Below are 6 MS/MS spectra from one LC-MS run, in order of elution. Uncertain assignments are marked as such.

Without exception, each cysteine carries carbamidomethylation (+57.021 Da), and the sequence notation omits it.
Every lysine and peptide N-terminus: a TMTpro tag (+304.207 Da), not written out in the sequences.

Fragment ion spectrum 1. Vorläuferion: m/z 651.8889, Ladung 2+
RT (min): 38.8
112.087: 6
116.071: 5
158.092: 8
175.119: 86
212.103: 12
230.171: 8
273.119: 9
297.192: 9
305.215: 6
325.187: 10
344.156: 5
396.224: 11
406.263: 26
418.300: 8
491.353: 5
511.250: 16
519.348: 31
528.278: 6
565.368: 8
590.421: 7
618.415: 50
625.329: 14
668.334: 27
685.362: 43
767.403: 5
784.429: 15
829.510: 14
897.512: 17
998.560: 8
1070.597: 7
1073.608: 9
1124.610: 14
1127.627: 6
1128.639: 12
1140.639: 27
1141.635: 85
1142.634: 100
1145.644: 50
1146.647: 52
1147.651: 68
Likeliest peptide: TIVPGGLADR (0.99)
Chemical formula: C51[13C]7H100N14[15N]2O17
Backbone bonds with an ion: 5 of 9
Ions assigned:
112.087: 6 immonium R-17
116.071: 5 unassigned
158.092: 8 y1-17
175.119: 86 y1
212.103: 12 int PGG
230.171: 8 unassigned
273.119: 9 y2-17
297.192: 9 unassigned
305.215: 6 intact tag
325.187: 10 int PGGL
344.156: 5 y3-17
396.224: 11 int PGGLA
406.263: 26 b1
418.300: 8 unassigned
491.353: 5 a2
511.250: 16 int PGGLAD
519.348: 31 b2
528.278: 6 unassigned
565.368: 8 unassigned
590.421: 7 a3
618.415: 50 b3
625.329: 14 unassigned
668.334: 27 y7-17
685.362: 43 y7
767.403: 5 y8-17
784.429: 15 y8
829.510: 14 b6
897.512: 17 y9
998.560: 8 unassigned
1070.597: 7 unassigned
1073.608: 9 unassigned
1124.610: 14 unassigned
1127.627: 6 unassigned
1128.639: 12 unassigned
1140.639: 27 unassigned
1141.635: 85 unassigned
1142.634: 100 unassigned
1145.644: 50 unassigned
1146.647: 52 unassigned
1147.651: 68 unassigned

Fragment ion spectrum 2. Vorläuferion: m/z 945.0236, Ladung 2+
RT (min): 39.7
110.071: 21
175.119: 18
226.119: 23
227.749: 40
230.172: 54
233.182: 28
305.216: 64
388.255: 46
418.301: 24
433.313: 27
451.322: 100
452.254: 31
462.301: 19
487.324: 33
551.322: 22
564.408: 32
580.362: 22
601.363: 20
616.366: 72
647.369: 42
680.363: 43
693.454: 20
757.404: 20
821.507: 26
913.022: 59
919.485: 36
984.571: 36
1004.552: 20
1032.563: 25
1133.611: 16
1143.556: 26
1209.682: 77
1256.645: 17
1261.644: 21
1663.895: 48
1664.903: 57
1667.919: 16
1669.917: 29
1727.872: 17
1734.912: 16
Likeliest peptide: M(+15.99)VEPQYQELK (0.99)
Chemical formula: C72[13C]14H139N15[15N]4O25S
Backbone bonds with an ion: 8 of 9
Ions assigned:
110.071: 21 unassigned
175.119: 18 unassigned
226.119: 23 unassigned
227.749: 40 unassigned
230.172: 54 unassigned
233.182: 28 unassigned
305.216: 64 intact tag
388.255: 46 unassigned
418.301: 24 unassigned
433.313: 27 y1-18
451.322: 100 y1
452.254: 31 b1
462.301: 19 unassigned
487.324: 33 b2-64
551.322: 22 b2
564.408: 32 y2
580.362: 22 unassigned
601.363: 20 unassigned
616.366: 72 b3-64
647.369: 42 unassigned
680.363: 43 b3
693.454: 20 y3
757.404: 20 unassigned
821.507: 26 y4
913.022: 59 parent-64^2
919.485: 36 unassigned
984.571: 36 y5
1004.552: 20 unassigned
1032.563: 25 unassigned
1133.611: 16 unassigned
1143.556: 26 unassigned
1209.682: 77 y7
1256.645: 17 unassigned
1261.644: 21 b8-64
1663.895: 48 unassigned
1664.903: 57 unassigned
1667.919: 16 unassigned
1669.917: 29 unassigned
1727.872: 17 unassigned
1734.912: 16 unassigned

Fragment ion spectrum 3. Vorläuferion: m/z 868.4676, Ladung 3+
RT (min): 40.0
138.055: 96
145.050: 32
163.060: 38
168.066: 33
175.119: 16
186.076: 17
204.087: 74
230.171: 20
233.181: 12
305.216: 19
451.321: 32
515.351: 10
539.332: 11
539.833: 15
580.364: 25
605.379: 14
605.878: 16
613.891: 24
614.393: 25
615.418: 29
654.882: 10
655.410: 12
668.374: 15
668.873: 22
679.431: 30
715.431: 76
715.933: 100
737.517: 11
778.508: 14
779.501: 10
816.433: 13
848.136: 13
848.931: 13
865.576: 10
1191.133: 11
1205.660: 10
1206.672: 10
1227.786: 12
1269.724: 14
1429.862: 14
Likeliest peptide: KQPDEEPMDM(+15.99)VVEK (0.50) / KQPDEEPM(+15.99)DMVVEK (0.50)
Ions assigned for the first candidate:
138.055: 96 unassigned
145.050: 32 unassigned
163.060: 38 unassigned
168.066: 33 unassigned
175.119: 16 unassigned
186.076: 17 unassigned
204.087: 74 unassigned
230.171: 20 unassigned
233.181: 12 unassigned
305.216: 19 intact tag
451.321: 32 y1
515.351: 10 unassigned
539.332: 11 b4^2
539.833: 15 b4^2 M+1
580.364: 25 y2
605.379: 14 unassigned
605.878: 16 unassigned
613.891: 24 unassigned
614.393: 25 unassigned
615.418: 29 unassigned
654.882: 10 unassigned
655.410: 12 unassigned
668.374: 15 b6^2
668.873: 22 b6^2 M+1
679.431: 30 y3
715.431: 76 unassigned
715.933: 100 unassigned
737.517: 11 b1
778.508: 14 y4
779.501: 10 unassigned
816.433: 13 unassigned
848.136: 13 unassigned
848.931: 13 unassigned
865.576: 10 b2
1191.133: 11 unassigned
1205.660: 10 unassigned
1206.672: 10 unassigned
1227.786: 12 unassigned
1269.724: 14 unassigned
1429.862: 14 unassigned

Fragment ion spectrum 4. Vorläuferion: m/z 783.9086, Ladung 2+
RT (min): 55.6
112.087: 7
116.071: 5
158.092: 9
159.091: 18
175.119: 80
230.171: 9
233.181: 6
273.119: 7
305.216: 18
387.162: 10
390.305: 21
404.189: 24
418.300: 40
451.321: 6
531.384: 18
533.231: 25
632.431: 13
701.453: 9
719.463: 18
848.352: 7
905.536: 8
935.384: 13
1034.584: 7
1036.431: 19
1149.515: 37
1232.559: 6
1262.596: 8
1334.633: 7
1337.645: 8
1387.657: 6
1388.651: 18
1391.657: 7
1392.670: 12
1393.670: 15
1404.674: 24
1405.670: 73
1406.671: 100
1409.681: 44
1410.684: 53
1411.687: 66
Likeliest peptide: ILTSWEENDR (0.99)
Chemical formula: C62[13C]7H108N16[15N]2O23
Backbone bonds with an ion: 8 of 9
Ions assigned:
112.087: 7 immonium R-17
116.071: 5 unassigned
158.092: 9 y1-17
159.091: 18 immonium W
175.119: 80 y1
230.171: 9 unassigned
233.181: 6 unassigned
273.119: 7 y2-17
305.216: 18 intact tag
387.162: 10 y3-17
390.305: 21 a1
404.189: 24 y3
418.300: 40 b1
451.321: 6 unassigned
531.384: 18 b2
533.231: 25 y4
632.431: 13 b3
701.453: 9 b4-18
719.463: 18 b4
848.352: 7 y6
905.536: 8 b5
935.384: 13 y7
1034.584: 7 b6
1036.431: 19 y8
1149.515: 37 y9
1232.559: 6 unassigned
1262.596: 8 unassigned
1334.633: 7 unassigned
1337.645: 8 unassigned
1387.657: 6 unassigned
1388.651: 18 unassigned
1391.657: 7 unassigned
1392.670: 12 unassigned
1393.670: 15 unassigned
1404.674: 24 unassigned
1405.670: 73 unassigned
1406.671: 100 unassigned
1409.681: 44 unassigned
1410.684: 53 unassigned
1411.687: 66 unassigned

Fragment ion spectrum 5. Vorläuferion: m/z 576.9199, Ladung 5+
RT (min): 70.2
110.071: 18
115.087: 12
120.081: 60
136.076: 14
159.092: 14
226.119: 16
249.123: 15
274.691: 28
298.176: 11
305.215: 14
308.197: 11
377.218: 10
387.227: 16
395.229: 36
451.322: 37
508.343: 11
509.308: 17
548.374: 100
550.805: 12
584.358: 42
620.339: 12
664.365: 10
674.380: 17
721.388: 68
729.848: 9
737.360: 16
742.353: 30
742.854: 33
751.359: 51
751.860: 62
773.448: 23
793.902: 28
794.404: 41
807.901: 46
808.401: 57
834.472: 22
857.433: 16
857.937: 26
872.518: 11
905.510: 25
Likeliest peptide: MESMNRPYTSLVPPLSPQPK (0.90)
Chemical formula: C116[13C]14H212N28[15N]4O36S2
Backbone bonds with an ion: 5 of 19
Ions assigned:
110.071: 18 unassigned
115.087: 12 unassigned
120.081: 60 unassigned
136.076: 14 immonium Y
159.092: 14 unassigned
226.119: 16 unassigned
249.123: 15 unassigned
274.691: 28 y2^2
298.176: 11 int PLS
305.215: 14 intact tag
308.197: 11 int PPL
377.218: 10 unassigned
387.227: 16 unassigned
395.229: 36 int PPLS
451.322: 37 y1
508.343: 11 unassigned
509.308: 17 unassigned
548.374: 100 y2
550.805: 12 unassigned
584.358: 42 y8^2
620.339: 12 int PPLSPQ
664.365: 10 unassigned
674.380: 17 unassigned
721.388: 68 unassigned
729.848: 9 unassigned
737.360: 16 unassigned
742.353: 30 b10-18^2
742.854: 33 b10-17^2
751.359: 51 b10^2
751.860: 62 b10^2 M+1
773.448: 23 unassigned
793.902: 28 unassigned
794.404: 41 unassigned
807.901: 46 b11^2
808.401: 57 b11^2 M+1
834.472: 22 unassigned
857.433: 16 b12^2
857.937: 26 b12^2 M+1
872.518: 11 unassigned
905.510: 25 unassigned

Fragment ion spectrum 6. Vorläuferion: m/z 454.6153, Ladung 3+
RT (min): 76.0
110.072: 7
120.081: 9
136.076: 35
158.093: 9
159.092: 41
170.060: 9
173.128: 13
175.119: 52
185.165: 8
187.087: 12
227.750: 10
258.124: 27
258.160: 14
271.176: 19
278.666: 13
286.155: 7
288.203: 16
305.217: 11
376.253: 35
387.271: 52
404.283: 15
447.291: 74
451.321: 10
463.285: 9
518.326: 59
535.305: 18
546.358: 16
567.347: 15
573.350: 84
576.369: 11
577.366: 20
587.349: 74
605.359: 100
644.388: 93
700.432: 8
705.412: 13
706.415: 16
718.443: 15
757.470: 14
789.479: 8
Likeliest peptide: AAASLAWVLR (0.99)
Chemical formula: C57[13C]7H105N15[15N]2O15
Backbone bonds with an ion: 9 of 9
Ions assigned:
110.072: 7 unassigned
120.081: 9 unassigned
136.076: 35 unassigned
158.093: 9 y1-17
159.092: 41 immonium W
170.060: 9 unassigned
173.128: 13 unassigned
175.119: 52 y1
185.165: 8 unassigned
187.087: 12 unassigned
227.750: 10 unassigned
258.124: 27 int AW
258.160: 14 int WV-28
271.176: 19 y2-17
278.666: 13 y4-17^2
286.155: 7 int WV
288.203: 16 y2
305.217: 11 intact tag
376.253: 35 b1
387.271: 52 y3
404.283: 15 unassigned
447.291: 74 b2
451.321: 10 unassigned
463.285: 9 unassigned
518.326: 59 b3
535.305: 18 unassigned
546.358: 16 unassigned
567.347: 15 unassigned
573.350: 84 y4
576.369: 11 unassigned
577.366: 20 a4
587.349: 74 b4-18
605.359: 100 b4
644.388: 93 y5
700.432: 8 b5-18
705.412: 13 unassigned
706.415: 16 unassigned
718.443: 15 b5
757.470: 14 y6
789.479: 8 b6

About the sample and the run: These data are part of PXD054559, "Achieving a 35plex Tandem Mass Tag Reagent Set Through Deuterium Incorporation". Taxon: Homo sapiens. Experimental condition: material: cells. Cleaved with trypsin. Fragmentation by HCD.